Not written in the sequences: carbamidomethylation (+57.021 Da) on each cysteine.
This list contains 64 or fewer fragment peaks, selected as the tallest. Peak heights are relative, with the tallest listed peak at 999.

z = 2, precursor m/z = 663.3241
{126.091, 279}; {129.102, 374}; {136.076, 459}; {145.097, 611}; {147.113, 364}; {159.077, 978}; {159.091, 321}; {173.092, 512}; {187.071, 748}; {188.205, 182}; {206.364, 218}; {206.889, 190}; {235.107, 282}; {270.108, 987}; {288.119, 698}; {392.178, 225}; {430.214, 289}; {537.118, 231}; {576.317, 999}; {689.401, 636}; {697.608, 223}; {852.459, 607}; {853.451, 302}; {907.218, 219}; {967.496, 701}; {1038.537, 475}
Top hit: DATADYICK[Acetyl]VK (0.99)
Modifications: acetylation on K9
Formula: C57H92N14O20S
Monoisotopic mass: 1324.6333 Da
Bond coverage: 7 of 10
Protein's organism: Homo sapiens
Residues whose order the peaks leave open: D1-A2, C8-V10
Fragment annotation:
{126.091, 279} imm. K(ac)-17; {129.102, 374} y1-18; {136.076, 459} imm. Y; {145.097, 611} internal AT-28; {147.113, 364} y1; {159.077, 978} a2; {159.091, 321} unassigned; {173.092, 512} internal AT; {187.071, 748} b2; {188.205, 182} unassigned; {206.364, 218} unassigned; {206.889, 190} unassigned; {235.107, 282} unassigned; {270.108, 987} b3-18; {288.119, 698} b3; {392.178, 225} internal DYI; {430.214, 289} internal CK[Acetyl]V; {537.118, 231} unassigned; {576.317, 999} y4; {689.401, 636} y5; {697.608, 223} unassigned; {852.459, 607} y6; {853.451, 302} unassigned; {907.218, 219} unassigned; {967.496, 701} y7; {1038.537, 475} y8

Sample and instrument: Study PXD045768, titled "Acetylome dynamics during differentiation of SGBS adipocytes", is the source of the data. The sample is from Homo sapiens. Sample conditions: strain: SGBS; material: differentiating adipocytes (cells); treatment: adipogenic differentiation; extract: acetyl-lysine immunoaffinity enriched peptides. Digestion protease: trypsin. Source instrument: Q Exactive HF.